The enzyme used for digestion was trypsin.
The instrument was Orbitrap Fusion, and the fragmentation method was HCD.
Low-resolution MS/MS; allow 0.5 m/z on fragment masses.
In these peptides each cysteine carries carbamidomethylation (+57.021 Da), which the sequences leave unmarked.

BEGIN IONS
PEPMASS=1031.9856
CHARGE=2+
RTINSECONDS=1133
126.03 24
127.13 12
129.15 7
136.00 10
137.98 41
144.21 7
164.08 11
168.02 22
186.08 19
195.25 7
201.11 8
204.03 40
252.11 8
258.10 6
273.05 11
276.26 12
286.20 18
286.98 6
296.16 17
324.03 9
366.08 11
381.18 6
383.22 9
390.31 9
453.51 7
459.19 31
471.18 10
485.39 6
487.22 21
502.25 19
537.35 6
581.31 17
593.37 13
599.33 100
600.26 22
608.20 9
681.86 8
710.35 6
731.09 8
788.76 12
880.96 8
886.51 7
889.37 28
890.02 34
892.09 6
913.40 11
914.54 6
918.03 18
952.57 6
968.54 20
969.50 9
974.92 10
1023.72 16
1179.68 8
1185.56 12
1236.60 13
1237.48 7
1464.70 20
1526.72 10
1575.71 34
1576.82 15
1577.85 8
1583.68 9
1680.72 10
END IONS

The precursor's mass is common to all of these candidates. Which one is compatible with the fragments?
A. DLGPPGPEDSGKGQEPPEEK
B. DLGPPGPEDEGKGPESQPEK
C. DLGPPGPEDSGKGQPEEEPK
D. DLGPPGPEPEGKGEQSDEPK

The answer is A.

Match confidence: 99%
Identified fragments:
276.26,y2 +EK
502.25,y4 +PE
599.33,y5 +P
913.40,y8 +GQE
1185.56,y11 +SGK
593.37,y11 2+
1526.72,y14 +PED
1583.68,y15 +G
1680.72,y16 +P
889.37,y17 2+ +P
918.03,y18 2+ +G
286.20,b3 +DLG
383.22,b4 +P
537.35,b6 +PG
1464.70,b15
129.15,y1-H2O
485.39,y4-NH3
581.31,y5-H2O
710.35,y6-H2O
201.11,a2
600.26,y5 isotope
914.54,y8 isotope